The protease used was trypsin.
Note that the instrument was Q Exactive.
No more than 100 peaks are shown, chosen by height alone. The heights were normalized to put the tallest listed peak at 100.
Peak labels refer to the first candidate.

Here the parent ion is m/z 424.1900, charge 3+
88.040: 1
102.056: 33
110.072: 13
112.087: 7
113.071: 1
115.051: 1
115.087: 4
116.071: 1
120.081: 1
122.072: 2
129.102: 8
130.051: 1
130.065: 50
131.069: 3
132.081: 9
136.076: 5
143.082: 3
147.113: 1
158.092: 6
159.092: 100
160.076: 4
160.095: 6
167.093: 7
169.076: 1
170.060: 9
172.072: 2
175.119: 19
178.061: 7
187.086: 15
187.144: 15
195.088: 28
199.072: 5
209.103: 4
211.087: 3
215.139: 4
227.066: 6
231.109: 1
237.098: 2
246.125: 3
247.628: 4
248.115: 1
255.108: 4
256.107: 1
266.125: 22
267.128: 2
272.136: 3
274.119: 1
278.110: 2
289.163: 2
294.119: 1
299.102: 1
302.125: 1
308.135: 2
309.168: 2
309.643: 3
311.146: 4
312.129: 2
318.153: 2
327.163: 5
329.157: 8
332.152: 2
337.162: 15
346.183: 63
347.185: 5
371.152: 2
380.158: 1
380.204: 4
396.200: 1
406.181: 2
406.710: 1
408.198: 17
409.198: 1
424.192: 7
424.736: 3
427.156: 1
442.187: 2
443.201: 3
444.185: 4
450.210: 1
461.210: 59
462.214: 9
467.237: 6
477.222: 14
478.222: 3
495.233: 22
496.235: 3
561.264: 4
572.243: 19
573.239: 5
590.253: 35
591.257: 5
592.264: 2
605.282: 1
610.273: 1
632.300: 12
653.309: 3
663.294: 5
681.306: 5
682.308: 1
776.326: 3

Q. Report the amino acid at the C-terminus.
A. R (arginine).

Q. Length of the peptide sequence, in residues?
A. A total of 12 residues.

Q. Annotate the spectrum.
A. 88.040 [imm(D)], 102.056 [imm(E)], 110.072 [imm(H)], 112.087 [imm(R-NH3)], 115.087 [internal AA-CO], 143.082 [internal AA], 158.092 [y1-NH3], 159.092 [imm(W)], 160.095 [imm(W) isotope], 167.093 [a2], 172.072 [internal GN], 175.119 [y1], 195.088 [b2], 209.103 [internal HA], 231.109 [y4++], 246.125 [internal SW-CO], 256.107 [internal SW-H2O], 266.125 [b3], 267.128 [b3 isotope], 272.136 [y2-NH3], 274.119 [internal SW], 289.163 [y2], 309.168 [a4], 329.157 [y3-NH3], 332.152 [b7-H2O++], 337.162 [b4], 346.183 [y3], 347.185 [y3 isotope], 380.158 [y6-NH3++], 380.204 [a5], 408.198 [b5], 409.198 [b5 isotope], 424.192 [p+++], 443.201 [y4-H2O], 444.185 [y4-NH3], 461.210 [y4], 462.214 [y4 isotope], 467.237 [a6], 477.222 [b6-H2O], 478.222 [b6-H2O isotope], 495.233 [b6], 496.235 [b6 isotope], 572.243 [y5-H2O], 590.253 [y5], 591.257 [y5 isotope], 592.264 [y5 2nd isotope], 663.294 [b7-H2O], 681.306 [b7], 682.308 [b7 isotope], 776.326 [y6]

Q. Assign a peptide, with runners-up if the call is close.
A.
- GHAAASWEDGNR (99%)

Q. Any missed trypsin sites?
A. The peptide contains none.